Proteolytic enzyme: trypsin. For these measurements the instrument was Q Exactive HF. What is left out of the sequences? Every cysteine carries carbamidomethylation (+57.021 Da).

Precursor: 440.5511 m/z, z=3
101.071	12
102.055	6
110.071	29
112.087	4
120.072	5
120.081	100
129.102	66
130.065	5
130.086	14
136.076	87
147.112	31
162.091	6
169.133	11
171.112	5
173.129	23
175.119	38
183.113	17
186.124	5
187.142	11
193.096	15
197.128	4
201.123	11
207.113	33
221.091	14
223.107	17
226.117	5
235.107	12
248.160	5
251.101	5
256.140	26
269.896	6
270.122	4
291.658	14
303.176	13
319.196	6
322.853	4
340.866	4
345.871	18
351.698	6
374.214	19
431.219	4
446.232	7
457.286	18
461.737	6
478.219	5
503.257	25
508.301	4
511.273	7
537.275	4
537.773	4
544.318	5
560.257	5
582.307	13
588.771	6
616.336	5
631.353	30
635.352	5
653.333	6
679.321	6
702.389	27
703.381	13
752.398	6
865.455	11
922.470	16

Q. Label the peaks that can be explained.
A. 175.119 [y(1)], 457.286 [y(4)], 544.318 [y(5)], 631.353 [y(6)], 702.389 [y(7)], 351.698 [y(7)^2], 865.455 [y(8)], 922.470 [y(9)], 461.737 [y(9)^2], 235.107 [b(2)], 207.113 [a(2)], 186.124 [internal-GK], 193.096 [internal-YG-CO], 221.091 [internal-YG], 223.107 [internal-SY-CO], 251.101 [internal-SY], 112.087 [Imm-R-NH3], 120.081 [Imm-F], 136.076 [Imm-Y]

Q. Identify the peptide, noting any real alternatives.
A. FSYGYASSPGKR
Certainty: secure, 99%